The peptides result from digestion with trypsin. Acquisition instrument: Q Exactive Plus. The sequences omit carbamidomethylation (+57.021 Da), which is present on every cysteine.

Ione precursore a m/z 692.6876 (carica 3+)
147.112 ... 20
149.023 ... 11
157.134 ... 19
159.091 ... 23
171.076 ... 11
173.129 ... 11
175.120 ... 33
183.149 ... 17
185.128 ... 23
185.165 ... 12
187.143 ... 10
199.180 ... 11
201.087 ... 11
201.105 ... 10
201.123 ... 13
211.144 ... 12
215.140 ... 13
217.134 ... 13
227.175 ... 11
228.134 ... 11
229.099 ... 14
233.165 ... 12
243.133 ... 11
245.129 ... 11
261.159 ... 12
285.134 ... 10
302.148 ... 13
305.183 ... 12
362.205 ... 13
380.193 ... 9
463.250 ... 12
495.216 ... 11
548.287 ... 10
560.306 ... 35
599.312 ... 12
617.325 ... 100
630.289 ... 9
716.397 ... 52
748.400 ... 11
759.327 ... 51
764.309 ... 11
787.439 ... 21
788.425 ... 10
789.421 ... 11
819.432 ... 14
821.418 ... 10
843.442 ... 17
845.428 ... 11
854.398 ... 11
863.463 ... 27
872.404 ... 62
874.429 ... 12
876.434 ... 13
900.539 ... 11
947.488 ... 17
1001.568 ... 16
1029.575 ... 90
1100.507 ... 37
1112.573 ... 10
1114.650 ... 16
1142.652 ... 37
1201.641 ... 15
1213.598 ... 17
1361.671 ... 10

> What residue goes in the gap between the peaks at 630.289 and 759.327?
Spacing 129.038 -> glutamate (E), residue mass 129.043.

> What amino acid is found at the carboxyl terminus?
K, lysine.

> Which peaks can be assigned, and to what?
y7+ 617.33 | b7+ 872.40 | y8+ 716.40 | b6+ 759.33 | b9+ 1100.51 | y6+ 560.31 | y9+ 863.46 | y1+ 147.11 | b10+ 1213.60 | y4+ 362.21 | y3+ 305.18 | y5+ 463.25 | y7-H2O+ 599.31 | b7-H2O+ 854.40 | b5+ 630.29 | int(HEI) 380.19

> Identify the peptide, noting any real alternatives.
  TYLDHEIPMLFVGPTGTGK, very strong

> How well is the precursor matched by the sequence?
The m/z calculates to 692.6872, so the error is +0.6 ppm.

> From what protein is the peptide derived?
Dynein axonemal heavy chain 3 (DNAH3, A0AC11C225), residues 2015 to 2033; it is shared, with other genes numbering 1.

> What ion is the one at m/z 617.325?
The annotation at m/z 617.325 is y7+, which stands for the last 7 residues (GPTGTGK), charge 1+.

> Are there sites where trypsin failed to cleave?
Count: 0.